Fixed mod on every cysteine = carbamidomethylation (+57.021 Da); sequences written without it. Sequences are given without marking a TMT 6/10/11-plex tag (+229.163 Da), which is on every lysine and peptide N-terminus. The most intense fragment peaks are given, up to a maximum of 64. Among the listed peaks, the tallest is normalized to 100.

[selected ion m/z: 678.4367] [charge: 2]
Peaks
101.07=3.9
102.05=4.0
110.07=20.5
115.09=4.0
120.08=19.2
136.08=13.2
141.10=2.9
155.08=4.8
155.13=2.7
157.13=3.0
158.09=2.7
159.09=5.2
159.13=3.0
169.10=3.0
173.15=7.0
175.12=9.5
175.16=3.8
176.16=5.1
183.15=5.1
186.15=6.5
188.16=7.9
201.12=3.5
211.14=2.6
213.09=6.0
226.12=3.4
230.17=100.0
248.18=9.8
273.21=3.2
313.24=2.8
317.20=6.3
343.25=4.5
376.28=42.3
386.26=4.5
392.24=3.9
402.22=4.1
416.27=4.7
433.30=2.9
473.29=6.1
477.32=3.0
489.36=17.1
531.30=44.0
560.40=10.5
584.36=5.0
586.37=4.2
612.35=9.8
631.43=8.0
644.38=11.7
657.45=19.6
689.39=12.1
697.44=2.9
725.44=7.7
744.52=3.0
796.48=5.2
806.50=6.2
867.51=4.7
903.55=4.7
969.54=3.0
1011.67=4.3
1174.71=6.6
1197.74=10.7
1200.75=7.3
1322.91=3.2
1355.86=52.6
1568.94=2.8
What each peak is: 376.28 -> y1, 489.36 -> y2, 560.40 -> y3, 631.43 -> y4, 744.52 -> y5, 1011.67 -> y8, 402.22 -> b2, 612.35 -> b4, 725.44 -> b5, 796.48 -> b6, 867.51 -> b7, 317.20 -> a1, 584.36 -> a4, 697.44 -> a5, 1355.86 -> precursor, 230.17 -> cleaved tag
Proposed sequence: DGPLLAALK
Probability: 0.99
Mods: only the fixed ones; Calculated monoisotopic mass: 1354.8590 Da; Cleavages seen: 7 of 8; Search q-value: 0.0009; Protein: Midasin (MDN1, Q9NU22); Location: 1807-1815; Order not shown by the fragments: P3-L4

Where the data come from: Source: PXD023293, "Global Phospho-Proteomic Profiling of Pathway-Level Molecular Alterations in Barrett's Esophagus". The origin of the sample is Homo sapiens. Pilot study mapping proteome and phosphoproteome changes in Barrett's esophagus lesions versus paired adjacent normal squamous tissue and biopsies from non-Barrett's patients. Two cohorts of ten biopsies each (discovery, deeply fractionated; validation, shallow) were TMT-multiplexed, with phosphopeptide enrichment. The sample: material: esophageal biopsy; multiplexed: Barrett's esophagus, paired adjacent normal and non-Barrett's control biopsies. Protease: trypsin. Data acquired on Q Exactive HF-X. Where isotope peaks gave a fragment's charge, it was converted to its singly charged m/z.